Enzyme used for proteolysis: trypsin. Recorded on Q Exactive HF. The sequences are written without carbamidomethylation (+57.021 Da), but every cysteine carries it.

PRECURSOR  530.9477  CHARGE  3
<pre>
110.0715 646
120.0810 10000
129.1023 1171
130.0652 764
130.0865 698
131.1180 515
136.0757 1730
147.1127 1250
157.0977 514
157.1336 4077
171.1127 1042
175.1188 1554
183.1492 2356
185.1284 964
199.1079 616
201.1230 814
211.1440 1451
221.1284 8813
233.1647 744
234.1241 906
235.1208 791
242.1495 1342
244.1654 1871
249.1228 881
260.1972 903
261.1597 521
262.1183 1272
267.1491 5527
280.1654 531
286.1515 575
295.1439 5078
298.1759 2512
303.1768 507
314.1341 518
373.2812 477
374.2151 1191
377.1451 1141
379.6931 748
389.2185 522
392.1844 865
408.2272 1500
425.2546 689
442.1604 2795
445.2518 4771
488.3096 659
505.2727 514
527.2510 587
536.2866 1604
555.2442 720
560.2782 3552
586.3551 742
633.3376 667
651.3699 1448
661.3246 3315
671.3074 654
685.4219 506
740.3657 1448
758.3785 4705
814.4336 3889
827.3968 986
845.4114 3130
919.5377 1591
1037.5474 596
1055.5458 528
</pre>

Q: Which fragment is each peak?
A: [(175.1188, "y1"), (303.1768, "y2"), (374.2151, "y3"), (445.2518, "y4"), (560.2782, "y5"), (661.3246, "y6"), (758.3785, "y7"), (379.6931, "y7++"), (845.4114, "y8"), (1055.5458, "y10"), (295.1439, "b2"), (408.2272, "b3"), (536.2866, "b4"), (633.3376, "b5"), (286.1515, "y2-NH3"), (740.3657, "y7-H2O"), (827.3968, "y8-H2O"), (267.1491, "a2"), (171.1127, "internal PT-CO"), (183.1492, "internal PL-CO"), (199.1079, "internal PT"), (201.1230, "internal LS"), (211.1440, "internal PL"), (233.1647, "internal FL-CO"), (242.1495, "internal LQ"), (261.1597, "internal FL"), (280.1654, "internal PLS-H2O"), (298.1759, "internal PLS"), (314.1341, "internal PTD"), (389.2185, "internal FLQ"), (120.0810, "immonium F")]

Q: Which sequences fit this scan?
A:
1. FFLQPLSPTDAAQR (confidence 99%)

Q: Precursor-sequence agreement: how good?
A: From the calculated m/z, 530.9473, an error of +0.7 ppm follows.